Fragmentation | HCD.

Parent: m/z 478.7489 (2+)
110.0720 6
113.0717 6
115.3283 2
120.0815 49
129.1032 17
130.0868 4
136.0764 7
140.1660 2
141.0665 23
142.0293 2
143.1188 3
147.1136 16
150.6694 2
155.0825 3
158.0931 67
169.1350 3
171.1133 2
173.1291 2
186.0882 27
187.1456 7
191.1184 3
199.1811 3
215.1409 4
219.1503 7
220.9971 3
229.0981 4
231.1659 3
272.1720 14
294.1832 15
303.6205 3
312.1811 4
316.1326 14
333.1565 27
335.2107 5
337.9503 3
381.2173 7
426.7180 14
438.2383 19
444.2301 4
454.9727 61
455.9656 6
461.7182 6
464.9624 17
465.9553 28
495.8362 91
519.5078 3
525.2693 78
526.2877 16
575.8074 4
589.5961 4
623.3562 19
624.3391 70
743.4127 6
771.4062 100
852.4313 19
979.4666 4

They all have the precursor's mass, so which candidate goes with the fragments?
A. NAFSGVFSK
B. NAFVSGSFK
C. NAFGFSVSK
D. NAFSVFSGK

Selected: B, NAFVSGSFK.

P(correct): 0.99
Annotated peaks: 120.0815 = immonium F | 129.1032 = y1-H2O | 130.0868 = y1-NH3 | 147.1136 = y1 | 158.0931 = a2 | 186.0882 = b2 | 294.1832 = y2 | 316.1326 = b3-NH3 | 333.1565 = b3 | 381.2173 = y3 | 438.2383 = y4 | 525.2693 = y5 | 624.3391 = y6 | 771.4062 = y7